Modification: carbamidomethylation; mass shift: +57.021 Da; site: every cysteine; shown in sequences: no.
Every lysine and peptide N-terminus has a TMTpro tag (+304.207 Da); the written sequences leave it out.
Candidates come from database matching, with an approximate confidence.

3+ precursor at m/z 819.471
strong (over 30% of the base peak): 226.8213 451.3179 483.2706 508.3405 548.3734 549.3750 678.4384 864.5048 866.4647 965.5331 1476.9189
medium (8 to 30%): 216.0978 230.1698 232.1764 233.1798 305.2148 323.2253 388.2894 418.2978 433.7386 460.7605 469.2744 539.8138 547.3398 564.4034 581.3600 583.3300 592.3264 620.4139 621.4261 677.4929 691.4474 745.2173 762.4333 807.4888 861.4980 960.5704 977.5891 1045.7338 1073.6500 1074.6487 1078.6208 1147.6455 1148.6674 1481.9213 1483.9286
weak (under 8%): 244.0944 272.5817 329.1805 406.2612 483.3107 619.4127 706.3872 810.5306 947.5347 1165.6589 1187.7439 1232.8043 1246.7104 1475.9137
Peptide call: IYGGGNVISVSQIGEGIGK
Assignment confidence: 99%
Alternatives: none
Mods: only the fixed ones | Monoisotopic mass: 2455.3932 Da | Explained intensity: 41% | Backbone bonds with an ion: 13 of 18 | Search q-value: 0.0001 | Neutral mass: 2455.391 Da | Residues whose order the peaks leave open: G3-N6, V10-Q12
Annotation: 244.0944 GEG internal, 305.2148 tag ion, 329.1805 SQI internal, 418.2978 b1, 451.3179 y1, 508.3405 y2, 581.3600 b2, 621.4261 y3, 678.4384 y4, 807.4888 y5, 864.5048 y6, 866.4647 b6, 947.5347 b7-18, 960.5704 y7-17, 965.5331 b7, 977.5891 y7, 1078.6208 b8, 1147.6455 b9-18, 1165.6589 b9, 1246.7104 b10-18

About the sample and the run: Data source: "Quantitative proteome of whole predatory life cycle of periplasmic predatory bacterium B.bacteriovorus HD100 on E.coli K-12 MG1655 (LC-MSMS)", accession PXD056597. Sample from Bdellovibrio bacteriovorus HD100. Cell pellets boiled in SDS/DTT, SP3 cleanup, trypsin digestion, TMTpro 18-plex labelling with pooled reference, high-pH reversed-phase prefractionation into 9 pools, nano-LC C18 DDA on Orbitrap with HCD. Recorded for this sample: strain: HD100 and K-12 MG1655; material: cell pellet; genotype: wild type; medium: Ca/HEPES buffer. The peptides come from proteins digested with trypsin. For these measurements the instrument was Orbitrap Fusion Lumos.